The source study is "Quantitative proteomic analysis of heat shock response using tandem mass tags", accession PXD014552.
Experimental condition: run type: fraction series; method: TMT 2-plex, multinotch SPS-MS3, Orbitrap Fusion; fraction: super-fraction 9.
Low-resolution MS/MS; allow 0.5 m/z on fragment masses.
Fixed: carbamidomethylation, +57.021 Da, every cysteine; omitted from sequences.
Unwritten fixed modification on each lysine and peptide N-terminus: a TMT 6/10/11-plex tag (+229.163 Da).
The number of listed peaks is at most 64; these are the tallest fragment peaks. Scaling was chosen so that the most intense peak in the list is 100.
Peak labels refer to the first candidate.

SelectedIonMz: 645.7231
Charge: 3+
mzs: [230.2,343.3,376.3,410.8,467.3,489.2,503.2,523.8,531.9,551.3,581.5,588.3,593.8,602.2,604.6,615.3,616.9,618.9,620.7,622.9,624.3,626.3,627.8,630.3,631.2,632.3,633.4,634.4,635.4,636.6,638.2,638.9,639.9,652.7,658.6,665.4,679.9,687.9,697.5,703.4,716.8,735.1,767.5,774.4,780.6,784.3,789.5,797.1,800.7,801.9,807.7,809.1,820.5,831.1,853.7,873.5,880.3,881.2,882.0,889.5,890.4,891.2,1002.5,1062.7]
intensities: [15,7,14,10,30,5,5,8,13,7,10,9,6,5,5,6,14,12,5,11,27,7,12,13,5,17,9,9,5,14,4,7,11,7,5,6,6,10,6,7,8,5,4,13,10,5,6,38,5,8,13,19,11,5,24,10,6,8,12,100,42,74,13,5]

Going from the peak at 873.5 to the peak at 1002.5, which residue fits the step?
Taking the difference yields 129.0, in agreement with glutamate (E), residue mass 129.0.

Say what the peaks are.
y10^2 = 797.1, y4^2 = 467.3, b3 = 632.3, y1 = 376.3, y7^2 = 616.9, b7 = 1002.5, b5 = 774.4, y5^2 or y10^3 = 531.9, precursor-H2O^3 = 639.9, y3 = 820.5, y6^2 = 581.5, b10^2 = 780.6, y3^2 = 410.8, b6 = 873.5, b3 M+1 = 633.4, y9^2 = 716.8, b1 = 343.3, b4 = 703.4, b2 = 503.2, y5 = 1062.7

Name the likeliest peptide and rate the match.
* ICEAAVEISKK (confidence 99%)

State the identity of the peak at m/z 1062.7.
m/z 1062.7 is y5: the last 5 residues (EISKK), charge 1+.